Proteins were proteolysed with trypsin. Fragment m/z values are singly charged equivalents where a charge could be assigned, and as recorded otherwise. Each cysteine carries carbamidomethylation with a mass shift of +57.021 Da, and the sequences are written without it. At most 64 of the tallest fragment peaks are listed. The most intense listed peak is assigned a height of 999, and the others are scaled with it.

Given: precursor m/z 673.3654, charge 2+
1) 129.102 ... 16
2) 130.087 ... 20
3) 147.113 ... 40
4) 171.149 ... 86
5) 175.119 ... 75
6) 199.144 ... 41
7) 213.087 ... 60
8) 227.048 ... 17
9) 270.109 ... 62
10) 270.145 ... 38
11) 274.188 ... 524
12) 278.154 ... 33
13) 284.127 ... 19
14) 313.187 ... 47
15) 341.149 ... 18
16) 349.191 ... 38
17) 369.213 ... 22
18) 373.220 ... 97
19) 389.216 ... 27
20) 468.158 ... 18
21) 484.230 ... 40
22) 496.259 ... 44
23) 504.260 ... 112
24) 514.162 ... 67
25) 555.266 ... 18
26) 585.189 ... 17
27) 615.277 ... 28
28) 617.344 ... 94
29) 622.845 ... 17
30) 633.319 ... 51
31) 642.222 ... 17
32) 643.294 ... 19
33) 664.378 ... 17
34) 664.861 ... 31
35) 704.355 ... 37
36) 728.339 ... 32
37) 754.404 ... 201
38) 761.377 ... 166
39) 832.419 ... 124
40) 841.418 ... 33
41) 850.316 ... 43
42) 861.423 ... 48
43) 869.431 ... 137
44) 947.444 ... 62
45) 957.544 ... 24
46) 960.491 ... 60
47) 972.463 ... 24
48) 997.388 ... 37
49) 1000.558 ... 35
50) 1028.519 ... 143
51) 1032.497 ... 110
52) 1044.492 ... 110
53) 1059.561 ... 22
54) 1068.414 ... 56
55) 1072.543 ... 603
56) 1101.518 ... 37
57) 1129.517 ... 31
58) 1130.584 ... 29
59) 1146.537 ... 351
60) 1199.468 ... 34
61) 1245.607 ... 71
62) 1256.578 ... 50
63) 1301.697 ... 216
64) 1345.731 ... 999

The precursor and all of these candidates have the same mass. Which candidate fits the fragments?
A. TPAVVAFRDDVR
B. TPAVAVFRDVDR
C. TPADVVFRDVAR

Option: A; peptide: TPAVVAFRDDVR.

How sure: 0.99
Marked peaks: 175.12 -> y1, 270.15 -> b3, 274.19 -> y2, 369.21 -> b4, 389.22 -> y3, 622.85 -> y11²⁺, 861.42 -> y7-NH3, 960.49 -> y8-NH3, 1059.56 -> y9-NH3, 1072.54 -> b10, 1345.73 -> prec